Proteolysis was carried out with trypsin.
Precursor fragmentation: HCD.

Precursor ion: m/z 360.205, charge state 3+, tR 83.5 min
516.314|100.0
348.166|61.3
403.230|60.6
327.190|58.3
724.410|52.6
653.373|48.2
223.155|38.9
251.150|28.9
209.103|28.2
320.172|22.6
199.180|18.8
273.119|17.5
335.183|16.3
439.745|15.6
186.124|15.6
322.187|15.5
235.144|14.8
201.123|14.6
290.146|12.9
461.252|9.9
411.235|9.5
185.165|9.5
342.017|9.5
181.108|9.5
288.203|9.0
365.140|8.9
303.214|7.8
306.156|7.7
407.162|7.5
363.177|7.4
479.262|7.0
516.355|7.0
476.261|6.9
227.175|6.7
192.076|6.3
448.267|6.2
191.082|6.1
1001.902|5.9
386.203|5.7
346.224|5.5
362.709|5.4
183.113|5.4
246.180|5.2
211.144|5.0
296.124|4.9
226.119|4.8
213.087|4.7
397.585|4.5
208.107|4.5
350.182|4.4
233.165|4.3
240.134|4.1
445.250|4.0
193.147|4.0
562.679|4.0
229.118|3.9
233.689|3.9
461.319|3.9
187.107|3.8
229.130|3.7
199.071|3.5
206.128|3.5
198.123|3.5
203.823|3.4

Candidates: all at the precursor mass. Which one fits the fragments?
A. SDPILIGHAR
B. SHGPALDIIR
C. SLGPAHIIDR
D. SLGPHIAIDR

Chosen: C (SLGPAHIIDR). The matched b and y ions number 0 for A, 2 for B, 10 for C and 7 for D.

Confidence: 0.99
Marked peaks:
516.314 y4
403.230 y3
327.190 y5^2
724.410 y6
653.373 y5
223.155 internal-HI-CO
251.150 internal-HI
209.103 internal-AH
199.180 internal-II-CO
273.119 y2-NH3
439.745 y8^2
322.187 internal-AHI
201.123 b2
290.146 y2
411.235 y7^2
181.108 internal-AH-CO
306.156 internal-PAH
363.177 internal-GPAH
479.262 internal-HIID
227.175 internal-II
386.203 y3-NH3
362.709 y6^2
183.113 b2-H2O
226.119 internal-GPA
240.134 b3-H2O
229.118 internal-ID